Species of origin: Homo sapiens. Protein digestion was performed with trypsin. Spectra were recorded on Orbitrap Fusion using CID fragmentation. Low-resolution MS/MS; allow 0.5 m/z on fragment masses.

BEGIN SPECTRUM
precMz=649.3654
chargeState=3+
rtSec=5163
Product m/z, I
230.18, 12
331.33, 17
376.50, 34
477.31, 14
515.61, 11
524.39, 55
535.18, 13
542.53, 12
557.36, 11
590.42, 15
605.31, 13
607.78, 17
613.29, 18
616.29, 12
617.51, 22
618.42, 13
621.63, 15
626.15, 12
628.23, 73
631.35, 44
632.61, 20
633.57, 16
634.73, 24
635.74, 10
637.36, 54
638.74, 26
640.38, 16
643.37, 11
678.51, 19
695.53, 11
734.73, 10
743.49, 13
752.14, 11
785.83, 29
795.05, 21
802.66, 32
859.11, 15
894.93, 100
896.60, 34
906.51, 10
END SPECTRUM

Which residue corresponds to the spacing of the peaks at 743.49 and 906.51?
Here the gap is 163.02, a match for tyrosine (Y) with its residue mass of 163.06.

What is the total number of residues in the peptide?
Length: 11 residues.

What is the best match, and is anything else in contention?
[TMT6plex]-LTLWYYSEERK[TMT6plex] (99%)

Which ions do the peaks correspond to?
[(376.50, "y1"), (331.33, "y3++"), (695.53, "y8++"), (752.14, "y9++"), (802.66, "y10++"), (557.36, "b3"), (743.49, "b4"), (906.51, "b5"), (785.83, "b10++")]

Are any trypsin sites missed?
1: after R10.

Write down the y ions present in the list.
y1, y3, y8, y9 and y10.

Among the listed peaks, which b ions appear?
b3, b4, b5 and b10.

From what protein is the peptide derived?
Extended synaptotagmin-1 (ESYT1, Q9BSJ8), residues 977 to 987.